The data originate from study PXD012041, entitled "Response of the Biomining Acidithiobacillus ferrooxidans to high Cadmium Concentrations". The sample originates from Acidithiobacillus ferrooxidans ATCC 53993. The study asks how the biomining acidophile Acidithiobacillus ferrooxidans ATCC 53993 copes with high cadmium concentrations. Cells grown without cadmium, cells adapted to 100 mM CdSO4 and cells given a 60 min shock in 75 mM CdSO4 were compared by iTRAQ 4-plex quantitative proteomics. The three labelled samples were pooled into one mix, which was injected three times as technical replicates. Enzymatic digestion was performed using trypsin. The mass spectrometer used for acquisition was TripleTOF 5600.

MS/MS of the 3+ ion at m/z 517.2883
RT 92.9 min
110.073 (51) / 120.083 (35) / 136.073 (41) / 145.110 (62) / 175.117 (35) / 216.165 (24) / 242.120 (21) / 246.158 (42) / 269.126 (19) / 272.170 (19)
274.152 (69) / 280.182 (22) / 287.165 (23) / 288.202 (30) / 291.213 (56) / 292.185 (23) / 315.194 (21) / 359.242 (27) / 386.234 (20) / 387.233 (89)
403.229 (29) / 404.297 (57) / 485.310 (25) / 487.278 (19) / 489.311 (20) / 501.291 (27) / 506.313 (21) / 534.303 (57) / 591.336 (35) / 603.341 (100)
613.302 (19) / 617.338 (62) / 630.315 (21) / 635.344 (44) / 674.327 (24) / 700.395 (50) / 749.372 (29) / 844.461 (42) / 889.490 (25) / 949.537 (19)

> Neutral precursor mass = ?
M = (m/z − 1.00728) × 3 = 1548.843 Da.

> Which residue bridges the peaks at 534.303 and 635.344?
The difference is 101.041, which corresponds to threonine (T), residue mass 101.048.

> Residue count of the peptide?
13 residues.

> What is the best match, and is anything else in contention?
(+144.10)-ELFTASGPSIVER [99%]

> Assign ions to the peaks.
120.083 (immonium F), 145.110 (whole tag), 175.117 (y1), 246.158 (a1), 274.152 (b1), 359.242 (a2), 387.233 (b2), 403.229 (y3), 506.313 (a3), 534.303 (b3), 603.341 (y5), 617.338 (b4-H2O), 635.344 (b4), 700.395 (y6), 844.461 (y8)

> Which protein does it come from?
Orotidine 5'-phosphate decarboxylase (pyrF, B7J787), residues 39 to 51.

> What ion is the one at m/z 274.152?
m/z 274.152 is assigned as b1, that is, the first residue (E), charge 1+.

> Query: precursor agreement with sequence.
m/z (calc) = 517.2829; error = +10.4 ppm.

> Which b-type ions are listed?
b1, b2, b3 and b4.